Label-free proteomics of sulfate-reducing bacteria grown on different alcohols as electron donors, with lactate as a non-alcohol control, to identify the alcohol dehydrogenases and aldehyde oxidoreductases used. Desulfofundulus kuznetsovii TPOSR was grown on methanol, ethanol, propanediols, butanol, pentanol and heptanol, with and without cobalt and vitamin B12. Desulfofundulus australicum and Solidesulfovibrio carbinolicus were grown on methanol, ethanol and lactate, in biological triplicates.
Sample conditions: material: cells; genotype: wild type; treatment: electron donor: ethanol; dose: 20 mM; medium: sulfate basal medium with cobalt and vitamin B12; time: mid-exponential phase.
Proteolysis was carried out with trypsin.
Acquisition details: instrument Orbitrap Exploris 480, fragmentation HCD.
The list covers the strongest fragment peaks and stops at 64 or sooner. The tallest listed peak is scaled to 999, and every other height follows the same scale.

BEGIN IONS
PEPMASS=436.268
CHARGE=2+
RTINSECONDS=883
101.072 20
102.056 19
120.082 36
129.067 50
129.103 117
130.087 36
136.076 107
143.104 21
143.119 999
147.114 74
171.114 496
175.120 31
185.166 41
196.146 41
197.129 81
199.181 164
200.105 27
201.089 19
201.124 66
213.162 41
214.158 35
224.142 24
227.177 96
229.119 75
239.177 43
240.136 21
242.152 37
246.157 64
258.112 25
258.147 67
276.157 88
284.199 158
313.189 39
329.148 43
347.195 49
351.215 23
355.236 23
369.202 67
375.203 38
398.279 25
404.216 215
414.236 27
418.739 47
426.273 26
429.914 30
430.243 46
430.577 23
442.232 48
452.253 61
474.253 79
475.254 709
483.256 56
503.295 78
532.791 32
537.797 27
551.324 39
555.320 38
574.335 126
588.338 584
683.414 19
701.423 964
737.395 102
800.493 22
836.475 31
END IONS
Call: AVLLAGAEK (confident)
Monoisotopic mass: 870.5175 Da | Bond coverage: 8 of 8 | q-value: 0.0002 | Protein: Imidazole glycerol phosphate synthase subunit HisF (hisF, A0A4P6HLS7) | Protein positions: 91-99
Annotated peaks: 101.072 (int AG-CO) | 102.056 (immonium E) | 129.067 (int AG) | 129.103 (y1-H2O+) | 130.087 (y1-NH3+) | 143.119 (a2+) | 147.114 (y1+) | 171.114 (b2+) | 185.166 (int VL-CO) | 199.181 (int LL-CO) | 200.105 (int AGA) | 201.089 (int AE) | 213.162 (int VL) | 227.177 (int LL) | 258.112 (int GAE) | 258.147 (y2-H2O+) | 276.157 (y2+) | 284.199 (b3+) | 313.189 (int LAGA) | 329.148 (int AGAE) | 347.195 (y3+) | 351.215 (y7++) | 355.236 (int LLAG) | 404.216 (y4+) | 475.254 (y5+) | 588.338 (y6+) | 683.414 (y7-H2O+) | 701.423 (y7+) | 800.493 (y8+)
Probably mixed in: QIVEVYAKEAR/3 at m/z 435.91, with 175.120 (y1+) | 242.152 (b2+) | 246.157 (y2+) | 375.203 (y3+) | 503.295 (y4+) | 574.335 (y5+) | 737.395 (y6+)